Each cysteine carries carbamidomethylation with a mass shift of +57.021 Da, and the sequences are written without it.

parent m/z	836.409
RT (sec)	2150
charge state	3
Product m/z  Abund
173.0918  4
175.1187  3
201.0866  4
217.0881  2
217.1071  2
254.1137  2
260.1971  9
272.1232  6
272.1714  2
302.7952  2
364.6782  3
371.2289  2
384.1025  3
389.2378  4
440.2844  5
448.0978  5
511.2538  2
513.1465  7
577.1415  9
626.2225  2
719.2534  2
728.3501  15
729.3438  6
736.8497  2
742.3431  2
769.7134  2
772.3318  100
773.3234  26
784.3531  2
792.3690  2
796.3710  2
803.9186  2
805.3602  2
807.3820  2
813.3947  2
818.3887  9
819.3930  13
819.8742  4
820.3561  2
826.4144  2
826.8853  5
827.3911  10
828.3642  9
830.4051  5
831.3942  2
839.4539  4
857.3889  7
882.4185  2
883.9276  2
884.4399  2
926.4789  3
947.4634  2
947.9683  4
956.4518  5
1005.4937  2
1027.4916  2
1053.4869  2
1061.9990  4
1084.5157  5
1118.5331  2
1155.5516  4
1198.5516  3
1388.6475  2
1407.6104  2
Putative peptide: EAALNDKKPGPGMNGAVEPCAQPR (confident, 99%)
Calculated mass: 2506.2057 Da
Bonds covered: 14 of 23
Protein match: Na(+)/H(+) exchange regulatory cofactor NHE-RF3 (Pdzk1, Q9JIL4)
Protein positions: 111-134
Protein's organism: Mus musculus
Identified fragments:
* 175.1187 = y(1)
* 272.1714 = y(2)
* 728.3501 = y(6)
* 364.6782 = y(6)^2
* 857.3889 = y(7)
* 956.4518 = y(8)
* 1027.4916 = y(9)
* 1084.5157 = y(10)
* 1198.5516 = y(11)
* 742.3431 = y(14)^2
* 819.3930 = y(16)^2
* 947.4634 = y(18)^2
* 1061.9990 = y(20)^2
* 769.7134 = y(22)^3
* 201.0866 = b(2)
* 272.1232 = b(3)
* 1118.5331 = b(22)^2
* 1053.4869 = y(20)-NH3^2
* 254.1137 = b(3)-H2O
* 173.0918 = a(2)
* 830.4051 = prec-H2O^3
* 947.9683 = y(18)^2 M+1

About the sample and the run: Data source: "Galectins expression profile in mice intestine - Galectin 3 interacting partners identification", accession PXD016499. The sample was taken from Mus musculus. Sample details: strain: C57BL/6; material: jejunum enterocytes. Proteins were digested with trypsin. Precursor fragmentation: HCD.